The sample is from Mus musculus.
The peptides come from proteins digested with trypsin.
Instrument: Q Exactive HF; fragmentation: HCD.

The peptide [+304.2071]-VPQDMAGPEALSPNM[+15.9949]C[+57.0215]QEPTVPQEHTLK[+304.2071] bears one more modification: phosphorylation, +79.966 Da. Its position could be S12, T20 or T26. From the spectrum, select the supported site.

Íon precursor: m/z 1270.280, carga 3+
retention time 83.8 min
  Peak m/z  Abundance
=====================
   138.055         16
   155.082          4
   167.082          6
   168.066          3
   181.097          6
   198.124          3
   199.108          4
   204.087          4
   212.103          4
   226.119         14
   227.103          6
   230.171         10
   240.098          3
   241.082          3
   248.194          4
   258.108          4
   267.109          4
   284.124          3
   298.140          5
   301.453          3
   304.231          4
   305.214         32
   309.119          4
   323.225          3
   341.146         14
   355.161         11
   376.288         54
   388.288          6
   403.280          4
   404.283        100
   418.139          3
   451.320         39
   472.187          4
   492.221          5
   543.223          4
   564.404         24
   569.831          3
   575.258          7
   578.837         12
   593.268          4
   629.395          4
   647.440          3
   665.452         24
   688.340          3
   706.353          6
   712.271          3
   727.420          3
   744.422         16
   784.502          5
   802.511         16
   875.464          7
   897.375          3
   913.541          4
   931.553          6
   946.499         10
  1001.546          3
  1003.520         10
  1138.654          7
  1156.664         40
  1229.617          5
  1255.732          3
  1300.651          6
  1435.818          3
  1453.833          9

S12, not T20, is consistent with y10(2+) at 727.420 and y10 at 1453.833. The ion evidence from y3 at 665.452, y4 at 802.511 and y7 at 1156.664 matches a modified S12 and not a modification on T26. Position of the modification: S12. Written out: [+304.2071]-VPQDMAGPEALS[+79.9663]PNM[+15.9949]C[+57.0215]QEPTVPQEHTLK[+304.2071].

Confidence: almost certain
Peak annotations: 404.283 b1, 376.288 a1, 1156.664 y7, 451.320 y1, 305.214 intact tag, 564.404 y2, 665.452 y3, 744.422 b4, 802.511 y4, 341.146 int. PQD, 226.119 int. PQ, 578.837 y7(2+), 355.161 int. QEP, 946.499 b6, 1003.520 b7, 1453.833 y10, 1138.654 y7-18, 875.464 b5, 227.103 int. PE, 931.553 y5, 706.353 int. PQEHTL, 1300.651 b10, 181.097 int. PT-18, 298.140 int. PEA, 492.221 int. PQEH, 1229.617 b9, 784.502 y4-18, 629.395 b3, 212.103 int. PN, 267.109 int. EH, 258.108 int. QE, 593.268 int. PQEHT, 913.541 y5-18, 199.108 int. PT, 155.082 int. GP, 472.187 int. PQDM, 543.223 int. PQDMA, 240.098 int. QE-18, 198.124 int. PQ-28, 727.420 y10(2+), 284.124 int. GPE, 418.139 int. C[+57.0215]QE, 1435.818 y10-18, 647.440 y3-18, 569.831 y7-18(2+), 1255.732 y8